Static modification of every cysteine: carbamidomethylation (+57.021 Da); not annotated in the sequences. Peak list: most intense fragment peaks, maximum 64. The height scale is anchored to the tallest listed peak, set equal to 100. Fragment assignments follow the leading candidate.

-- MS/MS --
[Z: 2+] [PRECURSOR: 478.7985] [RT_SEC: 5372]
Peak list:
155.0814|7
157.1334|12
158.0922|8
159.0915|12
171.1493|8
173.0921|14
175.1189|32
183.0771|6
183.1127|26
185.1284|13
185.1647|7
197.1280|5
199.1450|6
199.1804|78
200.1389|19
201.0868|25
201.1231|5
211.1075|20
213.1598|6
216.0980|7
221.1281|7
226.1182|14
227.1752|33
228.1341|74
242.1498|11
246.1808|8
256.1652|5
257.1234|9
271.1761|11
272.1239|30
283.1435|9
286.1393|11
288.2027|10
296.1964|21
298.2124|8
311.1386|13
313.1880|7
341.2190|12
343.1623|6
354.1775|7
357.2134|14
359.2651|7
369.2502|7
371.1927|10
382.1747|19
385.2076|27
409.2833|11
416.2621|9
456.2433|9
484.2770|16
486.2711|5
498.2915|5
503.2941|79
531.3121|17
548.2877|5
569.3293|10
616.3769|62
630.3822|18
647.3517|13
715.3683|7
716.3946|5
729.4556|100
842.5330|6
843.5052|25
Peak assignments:
175.1189 y1
288.2027 y2
416.2621 y3
503.2941 y4
616.3769 y5
729.4556 y6
843.5052 y7
228.1341 b2
341.2190 b3
158.0922 y1-17
271.1761 y2-17
486.2711 y4-17
211.1075 b2-17
200.1389 a2
183.1127 int(LS-18)
199.1804 int(LL-28)
201.1231 int(LS)
216.0980 int(SQ)
227.1752 int(LL)
242.1498 int(QI)
Candidate sequences:
1) LNLLSQIR, almost certain, 99%
Theoretical neutral mass: 955.5815 Da
Precursor error: +1.0 ppm
Matched intensity: 56%
Protein match: Glycine--tRNA ligase beta subunit (glyS, Q5LTQ5)
Stretches of unproven order: none

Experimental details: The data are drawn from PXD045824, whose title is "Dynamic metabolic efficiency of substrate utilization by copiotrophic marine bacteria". The study covers Alteromonas macleodii and Ruegeria pomeroyi DSS-3. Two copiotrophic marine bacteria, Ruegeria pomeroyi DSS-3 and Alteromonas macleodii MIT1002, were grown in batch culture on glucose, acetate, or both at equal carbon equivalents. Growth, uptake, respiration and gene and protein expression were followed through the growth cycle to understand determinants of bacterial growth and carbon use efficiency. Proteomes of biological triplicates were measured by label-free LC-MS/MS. Experimental condition: strain: DSS-3; material: cells; medium: glucose + acetate. The proteins underwent trypsin digestion. Acquisition was done on Orbitrap Fusion.